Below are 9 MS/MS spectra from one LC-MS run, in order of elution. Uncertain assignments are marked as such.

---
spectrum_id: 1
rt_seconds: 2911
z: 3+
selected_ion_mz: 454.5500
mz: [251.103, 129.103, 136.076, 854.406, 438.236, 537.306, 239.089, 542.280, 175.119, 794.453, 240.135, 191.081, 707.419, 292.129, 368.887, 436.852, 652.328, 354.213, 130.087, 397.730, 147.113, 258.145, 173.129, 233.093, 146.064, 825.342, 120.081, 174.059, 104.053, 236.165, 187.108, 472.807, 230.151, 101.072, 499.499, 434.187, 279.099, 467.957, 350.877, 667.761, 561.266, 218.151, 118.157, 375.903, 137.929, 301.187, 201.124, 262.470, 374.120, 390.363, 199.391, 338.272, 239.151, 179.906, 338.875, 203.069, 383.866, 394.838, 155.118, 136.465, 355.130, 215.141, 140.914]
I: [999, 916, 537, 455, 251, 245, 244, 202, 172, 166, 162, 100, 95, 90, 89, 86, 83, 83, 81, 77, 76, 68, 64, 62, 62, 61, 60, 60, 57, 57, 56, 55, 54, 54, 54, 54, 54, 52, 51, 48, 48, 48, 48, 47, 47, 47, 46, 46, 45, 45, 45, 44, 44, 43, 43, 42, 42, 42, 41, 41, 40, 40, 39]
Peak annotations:
y1 +K: 147.113
y3 +YQ: 438.236
y4 +V: 537.306
y5 +D: 652.328
y7 +AM: 854.406
y9^2 +TK: 542.280
b2 +DY: 279.099
b7: 825.342
y1-H2O: 129.103
y1-NH3: 130.087
y2-NH3: 258.145
b5-H2O: 561.266
a2: 251.103
TK internal: 230.151
YQ internal: 292.129
TKA internal: 301.187
immonium Q: 101.072
immonium M: 104.053
immonium Y: 136.076
Likeliest peptide: DYTKAMDVYQK
Conf.: near certain
Theoretical neutral mass: 1360.6333 Da; Matched intensity: 60%; Bonds covered: 6 of 10; Measured neutral mass: 1360.628 Da

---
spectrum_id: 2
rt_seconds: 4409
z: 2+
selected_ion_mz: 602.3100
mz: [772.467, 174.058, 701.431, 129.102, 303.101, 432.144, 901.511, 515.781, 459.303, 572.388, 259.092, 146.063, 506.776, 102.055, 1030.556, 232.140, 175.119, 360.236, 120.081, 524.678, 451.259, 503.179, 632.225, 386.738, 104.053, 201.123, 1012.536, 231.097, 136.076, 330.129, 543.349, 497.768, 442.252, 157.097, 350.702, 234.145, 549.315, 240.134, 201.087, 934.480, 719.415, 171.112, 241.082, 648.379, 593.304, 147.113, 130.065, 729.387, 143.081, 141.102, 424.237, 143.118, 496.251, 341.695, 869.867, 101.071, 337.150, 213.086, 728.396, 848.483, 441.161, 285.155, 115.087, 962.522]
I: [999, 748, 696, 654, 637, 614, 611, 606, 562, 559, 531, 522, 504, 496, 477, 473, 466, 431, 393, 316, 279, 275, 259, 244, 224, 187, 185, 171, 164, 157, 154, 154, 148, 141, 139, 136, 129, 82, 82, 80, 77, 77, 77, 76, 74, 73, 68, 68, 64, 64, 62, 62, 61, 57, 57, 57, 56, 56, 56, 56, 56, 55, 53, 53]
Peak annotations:
y1 +R: 175.119
y2 +G: 232.140
y3 +K: 360.236
y4 +V: 459.303
y5 +L: 572.388
y6 +E: 701.431
y7 +A: 772.467
y7^2: 386.738
y8 +E: 901.511
y8^2: 451.259
y9 +E: 1030.556
y9^2: 515.781
b1 +(ac)-M: 174.058
b2 +E: 303.101
b3 +E: 432.144
b4 +A: 503.179
b5 +E: 632.225
y8-H2O^2: 442.252
y9-H2O: 1012.536
y9-H2O^2: 506.776
a1: 146.063
parent-H2O^2: 593.304
EA internal: 201.087
EE-CO internal: 231.097
EE-H2O internal: 241.082
EE internal: 259.092
EEA internal: 330.129
immonium E: 102.055
immonium M: 104.053
Likeliest peptide: (ac)-MEEAELVKGR
Conf.: very likely
Theoretical neutral mass: 1202.5965 Da; Matched intensity: 75%; Bonds covered: 9 of 9; Measured neutral mass: 1202.605 Da

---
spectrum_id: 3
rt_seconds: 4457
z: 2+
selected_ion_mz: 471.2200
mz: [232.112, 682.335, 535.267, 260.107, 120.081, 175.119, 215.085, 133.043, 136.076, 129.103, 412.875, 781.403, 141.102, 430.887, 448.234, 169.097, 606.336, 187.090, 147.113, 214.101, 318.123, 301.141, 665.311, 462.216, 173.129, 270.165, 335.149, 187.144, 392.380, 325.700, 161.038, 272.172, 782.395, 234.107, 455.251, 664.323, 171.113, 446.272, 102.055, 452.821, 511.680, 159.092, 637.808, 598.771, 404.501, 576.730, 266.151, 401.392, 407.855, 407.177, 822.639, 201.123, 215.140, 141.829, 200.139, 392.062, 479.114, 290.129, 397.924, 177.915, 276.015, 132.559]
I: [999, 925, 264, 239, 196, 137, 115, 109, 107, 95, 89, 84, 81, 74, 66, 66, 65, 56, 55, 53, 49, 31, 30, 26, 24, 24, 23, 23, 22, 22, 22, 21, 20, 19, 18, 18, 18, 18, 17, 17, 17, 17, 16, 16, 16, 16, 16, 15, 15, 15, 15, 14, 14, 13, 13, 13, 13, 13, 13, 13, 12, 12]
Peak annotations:
y1 +R: 175.119
y2 +C(cam): 335.149
y3 +L: 448.234
y4 +S: 535.267
y5 +F: 682.335
y6 +V: 781.403
b2 +C(cam)V: 260.107
b3 +F: 407.177
y2-NH3: 318.123
y5-H2O: 664.323
y5-NH3: 665.311
a1: 133.043
a2: 232.112
parent-H2O^2: 462.216
SL-CO internal: 173.129
SL internal: 201.123
immonium F: 120.081
Likeliest peptide: C(cam)VFSLC(cam)R
Conf.: near certain
Theoretical neutral mass: 940.4259 Da; Matched intensity: 69%; Bonds covered: 6 of 6; Measured neutral mass: 940.425 Da

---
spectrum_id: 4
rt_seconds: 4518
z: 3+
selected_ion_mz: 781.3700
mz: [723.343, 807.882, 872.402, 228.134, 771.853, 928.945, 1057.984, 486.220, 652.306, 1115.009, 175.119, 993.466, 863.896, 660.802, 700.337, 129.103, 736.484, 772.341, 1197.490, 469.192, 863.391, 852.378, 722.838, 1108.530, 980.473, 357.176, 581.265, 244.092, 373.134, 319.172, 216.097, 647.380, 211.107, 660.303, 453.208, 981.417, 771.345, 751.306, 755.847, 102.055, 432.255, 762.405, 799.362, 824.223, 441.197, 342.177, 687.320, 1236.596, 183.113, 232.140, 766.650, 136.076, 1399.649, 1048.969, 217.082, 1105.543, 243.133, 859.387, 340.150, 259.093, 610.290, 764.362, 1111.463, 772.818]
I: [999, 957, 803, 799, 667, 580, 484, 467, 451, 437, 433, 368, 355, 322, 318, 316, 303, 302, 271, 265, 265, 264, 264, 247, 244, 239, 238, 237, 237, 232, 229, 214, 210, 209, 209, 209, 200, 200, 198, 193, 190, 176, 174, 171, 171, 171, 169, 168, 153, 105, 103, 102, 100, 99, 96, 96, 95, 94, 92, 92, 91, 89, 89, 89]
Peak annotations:
y1 +R: 175.119
y2 +G: 232.140
y3 +S: 319.172
y4 +L: 432.255
y6 +SK: 647.380
y7 +D: 762.405
y9 +SM: 980.473
y10 +Q: 1108.530
y11 +Q: 1236.596
y12 +Y: 1399.649
y12^2: 700.337
y13^2 +Q: 764.362
y14^2 +S: 807.882
y15^2 +E: 872.402
y16^2 +L: 928.945
y17^2 +E: 993.466
y18^2 +E: 1057.984
y19^2 +N: 1115.009
b2 +IN: 228.134
b3 +E: 357.176
b4 +E: 486.220
y11-NH3^2: 610.290
y13-NH3^2: 755.847
y14-NH3^2: 799.362
y15-H2O^2: 863.391
y15-NH3^2: 863.896
y18-H2O^2: 1048.969
b2-NH3: 211.107
b3-NH3: 340.150
b4-NH3: 469.192
SQ internal: 216.097
ES internal: 217.082
EL internal: 243.133
NE internal: 244.092
EE internal: 259.093
NEE internal: 373.134
immonium E: 102.055
immonium Y: 136.076
Likeliest peptide: INEELESQYQQSMDSKLSGR
Conf.: near certain
Theoretical neutral mass: 2341.0856 Da; Matched intensity: 61%; Bonds covered: 17 of 19; Measured neutral mass: 2341.088 Da

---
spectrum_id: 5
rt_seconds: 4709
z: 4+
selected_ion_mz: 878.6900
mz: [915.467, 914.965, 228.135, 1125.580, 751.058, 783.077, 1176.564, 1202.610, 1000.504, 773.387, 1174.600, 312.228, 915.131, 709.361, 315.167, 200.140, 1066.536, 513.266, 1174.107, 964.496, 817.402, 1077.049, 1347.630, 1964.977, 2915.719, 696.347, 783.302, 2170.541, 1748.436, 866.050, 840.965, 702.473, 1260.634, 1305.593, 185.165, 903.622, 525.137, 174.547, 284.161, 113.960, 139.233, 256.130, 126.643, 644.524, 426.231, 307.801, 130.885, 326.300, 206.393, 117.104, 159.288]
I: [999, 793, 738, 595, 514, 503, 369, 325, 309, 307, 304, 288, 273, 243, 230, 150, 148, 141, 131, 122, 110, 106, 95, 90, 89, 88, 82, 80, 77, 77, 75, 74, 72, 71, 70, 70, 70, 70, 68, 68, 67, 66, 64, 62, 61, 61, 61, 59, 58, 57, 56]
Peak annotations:
y7: 709.361
y14^2: 696.347
y16^2 +PG: 773.387
y19^2 +PVS: 914.965
y20^2 +V: 964.496
y22^2 +PQ: 1077.049
y23^2 +P: 1125.580
y24^2 +P: 1174.107
y24^3: 783.077
y25^2 +G: 1202.610
y28^3 +PN(deam)Q: 915.467
y31^3 +PAS: 1000.504
y33^3 +PT: 1066.536
b2 +NL: 228.135
b3 +S: 315.167
b5 +PT: 513.266
a2: 200.140
PAS internal: 256.130
PVS internal: 284.161
y24^2 M+1: 1174.600
Likeliest peptide: NLSPTPASPN(deam)QGPPPQVPVSPGPPKDSSAPGGPPER
Conf.: toss-up
Runners-up: NLSPTPASPNQ(deam)GPPPQVPVSPGPPKDSSAPGGPPER - long shot; NLSPTPASPNQGPPPQVPVSPGPPKDSSAPGGPPER selected as M+1 - long shot
Measured neutral mass: 3510.731 Da

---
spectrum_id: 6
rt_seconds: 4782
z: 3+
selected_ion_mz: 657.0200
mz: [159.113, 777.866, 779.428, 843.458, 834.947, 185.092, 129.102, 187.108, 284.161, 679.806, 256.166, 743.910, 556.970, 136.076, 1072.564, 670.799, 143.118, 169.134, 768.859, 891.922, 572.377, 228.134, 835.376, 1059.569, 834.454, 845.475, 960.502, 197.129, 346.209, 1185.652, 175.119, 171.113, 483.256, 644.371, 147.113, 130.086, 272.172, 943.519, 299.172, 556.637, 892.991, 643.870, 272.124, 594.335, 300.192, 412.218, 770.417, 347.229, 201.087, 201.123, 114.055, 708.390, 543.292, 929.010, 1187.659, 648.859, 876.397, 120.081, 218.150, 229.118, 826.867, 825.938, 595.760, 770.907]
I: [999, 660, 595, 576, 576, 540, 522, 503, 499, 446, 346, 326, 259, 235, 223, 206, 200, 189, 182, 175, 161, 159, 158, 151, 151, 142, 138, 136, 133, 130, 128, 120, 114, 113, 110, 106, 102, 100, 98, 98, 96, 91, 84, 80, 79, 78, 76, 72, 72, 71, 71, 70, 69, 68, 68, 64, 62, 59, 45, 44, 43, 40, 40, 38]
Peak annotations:
y1 +K: 147.113
y3 +LS: 347.229
y5 +PK: 572.377
y8 +GSE: 845.475
y9 +D: 960.502
y10 +V: 1059.569
y11 +K: 1187.659
y11^2: 594.335
y12^2 +V: 643.870
y13^2 +E: 708.390
y14^2 +A: 743.910
y15^2 +A: 779.428
y16^2 +Q: 843.458
y17^2 +V: 892.991
b1 +(ac)-A: 114.055
b2 +A: 185.092
b3 +V: 284.161
b4 +Q: 412.218
b5 +A: 483.256
y1-H2O: 129.102
y1-NH3: 130.086
y15-H2O^2: 770.417
y16-H2O^2: 834.454
y16-NH3^2: 834.947
a3: 256.166
AV-CO internal: 143.118
AV internal: 171.113
AE internal: 201.087
LS internal: 201.123
VQ internal: 228.134
EV internal: 229.118
AAE internal: 272.124
AVQ internal: 299.172
y12^2 M+1: 644.371
Likeliest peptide: (ac)-AAVQAAEVKVDGSEPKLSK
Conf.: very likely
Theoretical neutral mass: 1968.0528 Da; Matched intensity: 54%; Bonds covered: 14 of 18; Measured neutral mass: 1968.038 Da

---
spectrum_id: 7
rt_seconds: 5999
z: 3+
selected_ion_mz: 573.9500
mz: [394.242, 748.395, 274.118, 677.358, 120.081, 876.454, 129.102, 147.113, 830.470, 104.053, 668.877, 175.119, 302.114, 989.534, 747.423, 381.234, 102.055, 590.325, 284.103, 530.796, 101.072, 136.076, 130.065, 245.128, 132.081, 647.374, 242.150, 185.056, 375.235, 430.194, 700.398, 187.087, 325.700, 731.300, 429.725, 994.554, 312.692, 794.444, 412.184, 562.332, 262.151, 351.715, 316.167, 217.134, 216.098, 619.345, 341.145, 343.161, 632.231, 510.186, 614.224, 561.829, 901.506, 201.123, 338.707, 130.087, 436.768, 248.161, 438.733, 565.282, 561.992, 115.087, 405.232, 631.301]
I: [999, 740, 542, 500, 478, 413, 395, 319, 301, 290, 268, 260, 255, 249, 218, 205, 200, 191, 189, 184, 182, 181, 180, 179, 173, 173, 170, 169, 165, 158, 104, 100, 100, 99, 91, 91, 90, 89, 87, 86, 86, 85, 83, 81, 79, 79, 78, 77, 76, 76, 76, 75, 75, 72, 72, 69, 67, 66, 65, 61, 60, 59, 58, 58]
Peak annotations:
y1 +R: 175.119
y2 +S: 262.151
y3 +L: 375.235
y5 +SQ: 590.325
y6 +S: 677.358
y7 +A: 748.395
y8 +Q: 876.454
y8^2: 438.733
y9 +L: 989.534
b2 +DW: 302.114
b6: 632.231
b7 +V: 731.300
y8-H2O^2: 429.725
b2-H2O: 284.103
b6-H2O: 614.224
a2: 274.118
N(deam)GAV internal: 343.161
immonium Q: 101.072
Likeliest peptide: DWSN(deam)GAVLQASSQLSR
Conf.: near certain
Theoretical neutral mass: 1718.8224 Da; Matched intensity: 37%; Bonds covered: 10 of 15; Measured neutral mass: 1718.828 Da

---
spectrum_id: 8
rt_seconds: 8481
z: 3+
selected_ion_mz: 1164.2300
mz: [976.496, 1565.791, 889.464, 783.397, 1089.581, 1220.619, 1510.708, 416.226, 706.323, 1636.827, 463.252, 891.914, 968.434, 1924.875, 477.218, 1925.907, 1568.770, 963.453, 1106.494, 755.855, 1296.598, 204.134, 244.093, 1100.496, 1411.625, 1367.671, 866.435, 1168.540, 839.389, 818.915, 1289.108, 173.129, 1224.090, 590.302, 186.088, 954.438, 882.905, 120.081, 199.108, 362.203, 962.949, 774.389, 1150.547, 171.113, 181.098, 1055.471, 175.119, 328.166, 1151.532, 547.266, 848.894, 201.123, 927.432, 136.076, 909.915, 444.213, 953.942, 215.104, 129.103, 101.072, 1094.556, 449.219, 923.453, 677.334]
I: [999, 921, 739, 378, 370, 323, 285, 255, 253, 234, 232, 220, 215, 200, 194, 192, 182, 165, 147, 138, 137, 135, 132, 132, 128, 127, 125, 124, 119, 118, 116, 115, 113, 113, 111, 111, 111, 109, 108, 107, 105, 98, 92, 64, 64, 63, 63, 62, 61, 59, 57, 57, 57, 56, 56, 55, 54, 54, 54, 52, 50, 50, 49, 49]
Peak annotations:
y2 +GK: 204.134
y4 +GT: 362.203
y5 +T: 463.252
y9: 889.464
y10 +S: 976.496
y11 +I: 1089.581
y12 +M: 1220.619
y15 +PTF: 1565.791
y15^2: 783.397
y16 +A: 1636.827
y16^2: 818.915
b2 +GI: 171.113
b8: 839.389
b9 +E: 968.434
b10 +S: 1055.471
b11 +L: 1168.540
b12 +Q: 1296.598
b13 +D: 1411.625
b13^2: 706.323
b14 +V: 1510.708
b14^2: 755.855
b17^2 +GQS: 891.914
b18^2 +A: 927.432
b19 +A: 1924.875
b19^2: 962.949
y1-H2O: 129.103
b11-H2O: 1150.547
b17-H2O^2: 882.905
b19-H2O^2: 953.942
b19-NH3^2: 954.438
IS-CO internal: 173.129
PT-H2O internal: 181.098
GQ internal: 186.088
PT internal: 199.108
IS internal: 201.123
DV internal: 215.104
QD internal: 244.093
PTFM internal: 477.218
PTFMI internal: 590.302
PTFMIS internal: 677.334
immonium Q: 101.072
immonium F: 120.081
b19^2 M+1: 963.453
Likeliest peptide: GISEDSHLESLQDVGQSAAPTFMISPETVTGTGK selected as M+1
Conf.: very likely
Theoretical neutral mass: 3488.6617 Da; Matched intensity: 80%; Bonds covered: 18 of 33; Measured neutral mass: 3489.668 Da (M+1 peak)

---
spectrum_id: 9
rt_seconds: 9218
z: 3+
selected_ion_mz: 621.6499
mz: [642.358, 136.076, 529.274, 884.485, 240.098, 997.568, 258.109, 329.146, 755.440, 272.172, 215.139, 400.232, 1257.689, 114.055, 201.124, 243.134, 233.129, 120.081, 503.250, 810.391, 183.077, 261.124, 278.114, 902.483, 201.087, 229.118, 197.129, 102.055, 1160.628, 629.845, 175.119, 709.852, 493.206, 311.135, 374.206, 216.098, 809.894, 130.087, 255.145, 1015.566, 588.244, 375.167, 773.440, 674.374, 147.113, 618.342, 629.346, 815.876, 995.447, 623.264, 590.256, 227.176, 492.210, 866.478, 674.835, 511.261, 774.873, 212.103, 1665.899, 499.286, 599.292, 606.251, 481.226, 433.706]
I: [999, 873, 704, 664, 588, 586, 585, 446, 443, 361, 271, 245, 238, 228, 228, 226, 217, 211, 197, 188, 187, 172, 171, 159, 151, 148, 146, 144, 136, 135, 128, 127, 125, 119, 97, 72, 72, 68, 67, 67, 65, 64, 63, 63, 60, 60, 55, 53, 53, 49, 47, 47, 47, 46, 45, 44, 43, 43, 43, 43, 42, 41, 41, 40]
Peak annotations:
y1 +R: 175.119
y2 +P: 272.172
y3 +Q: 400.232
y4 +E: 529.274
y5 +I: 642.358
y6 +I: 755.440
y7 +E: 884.485
y8 +I: 997.568
y8^2: 499.286
y9 +Y: 1160.628
y10 +P: 1257.689
y10^2: 629.346
b1 +(ac)-A: 114.055
b2 +S: 201.087
b3 +G: 258.109
b4 +A: 329.146
b5 +Y: 492.210
b6 +N: 606.251
y2-NH3: 255.145
y4-H2O: 511.261
y7-H2O: 866.478
b2-H2O: 183.077
b3-H2O: 240.098
b4-H2O: 311.135
b6-H2O: 588.244
NP internal: 212.103
IE-CO internal: 215.139
SGA internal: 216.098
II internal: 227.176
PY-CO internal: 233.129
IE internal: 243.134
PY internal: 261.124
YN internal: 278.114
PYI internal: 374.206
YNP internal: 375.167
PYIE internal: 503.250
immonium E: 102.055
immonium Y: 136.076
Likeliest peptide: (ac)-ASGAYNPYIEIIEQPR
Conf.: near certain
Theoretical neutral mass: 1861.9210 Da; Matched intensity: 81%; Bonds covered: 15 of 15; Measured neutral mass: 1861.928 Da

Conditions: The sample derives from Homo sapiens. Conditions of this sample: strain: K562; material: cytoplasmic fraction; extract: total protein; method: nanoLC-MS/MS Q Exactive Plus, data-dependent. Proteolysis was carried out with trypsin. Fragmentation: HCD.